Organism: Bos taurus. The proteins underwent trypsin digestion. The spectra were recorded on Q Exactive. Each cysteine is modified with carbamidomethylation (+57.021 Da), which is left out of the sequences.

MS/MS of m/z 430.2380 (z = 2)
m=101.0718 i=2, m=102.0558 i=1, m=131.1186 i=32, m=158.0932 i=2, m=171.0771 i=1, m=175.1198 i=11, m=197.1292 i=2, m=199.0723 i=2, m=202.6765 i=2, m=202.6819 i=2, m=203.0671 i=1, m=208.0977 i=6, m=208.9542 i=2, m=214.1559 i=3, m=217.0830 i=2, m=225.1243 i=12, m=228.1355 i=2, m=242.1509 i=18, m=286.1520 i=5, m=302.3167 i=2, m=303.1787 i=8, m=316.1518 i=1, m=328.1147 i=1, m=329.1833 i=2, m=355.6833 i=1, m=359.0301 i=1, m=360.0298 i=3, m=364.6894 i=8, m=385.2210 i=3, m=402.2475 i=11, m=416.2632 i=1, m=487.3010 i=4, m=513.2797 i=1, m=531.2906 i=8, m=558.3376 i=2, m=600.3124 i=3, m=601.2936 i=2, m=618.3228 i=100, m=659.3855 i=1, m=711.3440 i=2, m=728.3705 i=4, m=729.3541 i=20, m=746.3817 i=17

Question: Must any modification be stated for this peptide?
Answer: No reportable modification.

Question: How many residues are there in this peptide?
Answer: 7 residues long.

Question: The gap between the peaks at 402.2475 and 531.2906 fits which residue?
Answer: The residue mass of glutamate (E) is 129.0426, which matches the gap of 129.0431.

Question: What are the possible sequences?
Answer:
- LQSEVQR (99%)

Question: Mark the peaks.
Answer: 101.0718 immonium Q | 102.0558 immonium E | 158.0932 y1-NH3 | 175.1198 y1 | 199.0723 internal SE-H2O | 214.1559 a2 | 217.0830 internal SE | 225.1243 b2-NH3 | 228.1355 internal VQ | 242.1509 b2 | 286.1520 y2-NH3 | 303.1787 y2 | 316.1518 internal SEV | 329.1833 b3 | 364.6894 y6-H2O²⁺ | 385.2210 y3-NH3 | 402.2475 y3 | 513.2797 y4-H2O | 531.2906 y4 | 600.3124 y5-H2O | 601.2936 y5-NH3 | 618.3228 y5 | 728.3705 y6-H2O | 729.3541 y6-NH3 | 746.3817 y6

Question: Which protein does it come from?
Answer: Vesicle-associated membrane protein-associated protein B (VAPB, A2VDZ9), residues 176 to 182; it is shared, with other genes numbering 2.

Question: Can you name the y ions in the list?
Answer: y1, y2, y3, y4, y5 and y6.

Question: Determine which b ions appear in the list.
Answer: b2 and b3.